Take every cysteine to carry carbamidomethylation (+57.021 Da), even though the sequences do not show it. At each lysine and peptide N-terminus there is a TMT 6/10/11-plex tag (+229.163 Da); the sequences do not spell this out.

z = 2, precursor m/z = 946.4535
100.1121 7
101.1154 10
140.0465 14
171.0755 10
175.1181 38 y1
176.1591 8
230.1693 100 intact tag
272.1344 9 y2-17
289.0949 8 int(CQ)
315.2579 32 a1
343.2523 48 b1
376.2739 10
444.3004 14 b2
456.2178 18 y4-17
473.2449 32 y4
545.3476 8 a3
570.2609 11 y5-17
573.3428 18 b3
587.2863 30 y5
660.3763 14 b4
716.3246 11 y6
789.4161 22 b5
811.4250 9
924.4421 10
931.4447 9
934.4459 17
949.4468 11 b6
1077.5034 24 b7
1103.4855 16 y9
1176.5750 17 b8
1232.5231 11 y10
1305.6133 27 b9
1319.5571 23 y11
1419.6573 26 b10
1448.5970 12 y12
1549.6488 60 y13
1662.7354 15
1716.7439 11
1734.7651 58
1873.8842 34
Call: ITESECQVENPSNR
Reliability: 99%
Modified residues: only the fixed ones | Calculated mass: 1890.8944 Da | Mass error: -1.1 ppm | Share of listed intensity explained: 74% | From protein: Uncharacterized protein (NEMVEDRAFT_v1g241995, A7S0I9) | Measured neutral mass: 1890.892 Da | Cleavage: one end was not made by the enzyme

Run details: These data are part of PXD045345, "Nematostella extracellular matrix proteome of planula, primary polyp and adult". This sample is of Nematostella vectensis origin. Conditions of this sample: material: decellularized mesoglea (extracellular matrix). The enzyme used for digestion was trypsin. Recorded on Q Exactive.